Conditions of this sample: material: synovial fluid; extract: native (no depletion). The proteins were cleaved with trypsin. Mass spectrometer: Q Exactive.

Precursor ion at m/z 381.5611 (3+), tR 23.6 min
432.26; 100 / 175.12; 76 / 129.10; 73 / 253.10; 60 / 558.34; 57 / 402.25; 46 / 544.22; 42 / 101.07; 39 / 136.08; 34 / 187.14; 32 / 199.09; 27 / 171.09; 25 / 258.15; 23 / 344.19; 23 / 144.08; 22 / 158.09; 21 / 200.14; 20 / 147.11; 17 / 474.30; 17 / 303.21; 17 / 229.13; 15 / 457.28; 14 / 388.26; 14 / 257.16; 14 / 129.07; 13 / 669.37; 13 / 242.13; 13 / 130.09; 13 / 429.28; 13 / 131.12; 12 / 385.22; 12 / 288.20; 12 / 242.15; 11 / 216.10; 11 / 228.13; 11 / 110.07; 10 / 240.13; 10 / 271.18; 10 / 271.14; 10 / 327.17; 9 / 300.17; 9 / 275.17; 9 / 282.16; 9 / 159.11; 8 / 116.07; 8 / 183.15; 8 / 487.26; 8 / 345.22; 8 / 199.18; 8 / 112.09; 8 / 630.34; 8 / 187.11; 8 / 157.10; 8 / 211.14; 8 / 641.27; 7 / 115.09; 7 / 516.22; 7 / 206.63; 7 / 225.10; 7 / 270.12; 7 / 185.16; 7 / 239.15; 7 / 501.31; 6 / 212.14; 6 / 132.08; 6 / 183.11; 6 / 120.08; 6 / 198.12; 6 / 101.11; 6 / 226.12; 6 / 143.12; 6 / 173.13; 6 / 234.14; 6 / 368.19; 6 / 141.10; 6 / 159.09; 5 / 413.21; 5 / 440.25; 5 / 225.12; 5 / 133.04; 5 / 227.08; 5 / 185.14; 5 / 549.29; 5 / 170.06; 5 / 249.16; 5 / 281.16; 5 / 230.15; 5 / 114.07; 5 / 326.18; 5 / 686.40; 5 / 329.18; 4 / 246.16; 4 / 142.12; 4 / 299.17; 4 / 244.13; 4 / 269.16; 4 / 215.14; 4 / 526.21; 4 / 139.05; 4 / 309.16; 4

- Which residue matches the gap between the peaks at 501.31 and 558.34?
  Gap: 57.03 | Match: glycine (G) | Residue mass: 57.02

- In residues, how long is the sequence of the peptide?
  Its length is 10 residues.

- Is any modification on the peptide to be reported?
  No reportable modification.

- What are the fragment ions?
  175.12 (y1); 288.20 (y2); 402.25 (y3); 501.31 (y4); 558.34 (y5); 686.40 (y6); 230.15 (b2); 344.19 (b3); 457.28 (b4); 158.09 (y1-17); 271.18 (y2-17); 385.22 (y3-17); 669.37 (y6-17); 212.14 (b2-18); 326.18 (b3-18); 327.17 (b3-17); 440.25 (b4-17); 101.11 (a1); 429.28 (a4); 271.14 (GVN internal); 299.17 (IQG internal); 329.18 (TNI internal); 413.21 (NIQG internal); 101.07 (imm. Q); 112.09 (imm. R-17)

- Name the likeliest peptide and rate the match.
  {"KTNIQGVNLR": "near certain"}